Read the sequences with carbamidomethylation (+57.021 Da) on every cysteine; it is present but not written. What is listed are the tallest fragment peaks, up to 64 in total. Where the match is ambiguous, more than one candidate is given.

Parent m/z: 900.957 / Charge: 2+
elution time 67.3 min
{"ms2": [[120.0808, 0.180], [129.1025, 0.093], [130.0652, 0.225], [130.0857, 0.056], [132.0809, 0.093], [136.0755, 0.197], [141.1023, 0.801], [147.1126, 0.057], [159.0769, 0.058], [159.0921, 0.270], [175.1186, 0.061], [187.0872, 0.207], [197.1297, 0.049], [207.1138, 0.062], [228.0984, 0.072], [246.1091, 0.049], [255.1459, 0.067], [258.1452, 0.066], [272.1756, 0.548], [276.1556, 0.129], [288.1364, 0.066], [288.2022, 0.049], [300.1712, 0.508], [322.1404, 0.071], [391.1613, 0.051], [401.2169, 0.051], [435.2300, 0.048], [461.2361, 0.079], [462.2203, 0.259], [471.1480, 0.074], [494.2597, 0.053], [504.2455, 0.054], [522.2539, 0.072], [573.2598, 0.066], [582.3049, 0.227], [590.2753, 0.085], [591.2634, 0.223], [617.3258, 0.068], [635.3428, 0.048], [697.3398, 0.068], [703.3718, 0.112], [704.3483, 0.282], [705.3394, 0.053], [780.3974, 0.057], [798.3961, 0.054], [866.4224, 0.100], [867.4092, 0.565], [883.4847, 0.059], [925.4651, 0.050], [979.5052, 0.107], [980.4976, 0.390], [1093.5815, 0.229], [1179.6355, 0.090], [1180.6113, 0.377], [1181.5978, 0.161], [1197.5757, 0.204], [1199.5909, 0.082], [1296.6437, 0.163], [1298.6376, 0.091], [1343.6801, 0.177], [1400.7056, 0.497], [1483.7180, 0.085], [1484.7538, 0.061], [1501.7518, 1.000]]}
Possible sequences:
- LWTGYSLLYLEGQ[Deamidated]EK 0.98
Modifications: deamidation on Q13
Elemental formula: C85H125N17O26
Calculated mass: 1799.8982 Da
Matched intensity: 60%
Bonds covered: 12 of 14
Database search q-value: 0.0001
Taxon: Homo sapiens
Residues whose order the peaks leave open: L1-W2, G12-Q13
Peak identities: 147.1126 y1 | 276.1556 y2 | 462.2203 y4 | 591.2634 y5 | 704.3483 y6 | 867.4092 y7 | 980.4976 y8 | 1093.5815 y9 | 1180.6113 y10 | 1343.6801 y11 | 1400.7056 y12 | 1501.7518 y13 | 300.1712 b2 | 401.2169 b3 | 129.1025 y1-H2O | 130.0857 y1-NH3 | 258.1452 y2-H2O | 573.2598 y5-H2O | 1483.7180 y13-H2O | 272.1756 a2 | 159.0769 int TG | 288.1364 int WT | 322.1404 int TGY | 136.0755 imm(Y) | 159.0921 imm(W)

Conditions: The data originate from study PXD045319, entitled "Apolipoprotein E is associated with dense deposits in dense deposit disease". Sample origin: Homo sapiens. Conditions of this sample: material: laser-microdissected glomeruli (FFPE kidney biopsy). The sample was digested using trypsin.